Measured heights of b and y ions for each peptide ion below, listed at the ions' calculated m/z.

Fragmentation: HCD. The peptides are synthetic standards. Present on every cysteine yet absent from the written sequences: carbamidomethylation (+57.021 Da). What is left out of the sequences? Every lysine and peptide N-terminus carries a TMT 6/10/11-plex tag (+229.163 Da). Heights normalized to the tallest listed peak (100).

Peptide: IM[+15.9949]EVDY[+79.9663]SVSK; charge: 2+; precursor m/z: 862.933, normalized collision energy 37
343.254 100 b1
376.276 62 y1
463.308 82 y2
490.290 15 b2
562.376 25 y3
619.332 16 b3
649.408 29 y4
718.401 9 b4
833.428 18 b5
892.438 38 y5
1007.465 22 y6
1076.457 4 b6
1106.533 16 y7
1163.489 3 b7
1235.576 5 y8
1382.611 2 y9

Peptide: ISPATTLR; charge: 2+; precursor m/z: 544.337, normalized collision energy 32
175.119 100 y1
288.203 9 y2
343.254 55 b1
389.251 4 y3
430.286 39 b2
598.376 22 b4
658.388 36 y6
699.424 24 b5
745.420 82 y7
800.472 67 b6
913.556 36 b7

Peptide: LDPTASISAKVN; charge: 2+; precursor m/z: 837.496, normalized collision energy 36
343.254 17 b1
458.281 100 b2
555.334 1 b3
589.387 5 y3
656.382 3 b4
660.424 4 y4
721.935 21 b10++
727.419 4 b5
747.456 9 y5
771.469 13 b11++
814.451 6 b6
860.540 2 y6
927.535 3 b7
947.572 5 y7
1014.567 3 b8
1018.609 2 y8
1119.657 1 y9
1216.710 19 y10
1331.737 3 y11

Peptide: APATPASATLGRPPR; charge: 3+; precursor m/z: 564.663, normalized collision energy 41
175.119 26 y1
263.166 2 y4++
272.172 5 y2
291.677 2 y5++
301.207 69 b1
348.219 4 y6++
369.224 46 y3
398.260 4 b2
398.743 5 y7++
434.262 4 y8++
469.297 42 b3
477.778 7 y9++
513.296 3 y10++
525.326 3 y4
561.823 41 y11++
570.345 100 b4
582.347 10 y5
612.346 10 y12++
647.865 6 y13++
662.383 8 b12++
695.431 7 y6
696.391 63 y14++
710.909 1 b13++
738.435 11 b6
796.479 9 y7
825.467 8 b7
867.516 6 y8
896.504 4 b8
954.548 9 y9
997.552 3 b9
1025.585 5 y10
1122.638 20 y11
1223.686 2 y12
1294.723 2 y13

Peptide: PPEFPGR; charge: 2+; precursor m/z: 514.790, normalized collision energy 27
175.119 38 y1
329.193 10 y3
476.262 94 y4
553.318 100 b3
700.387 58 b4
702.357 33 y6
854.461 25 b6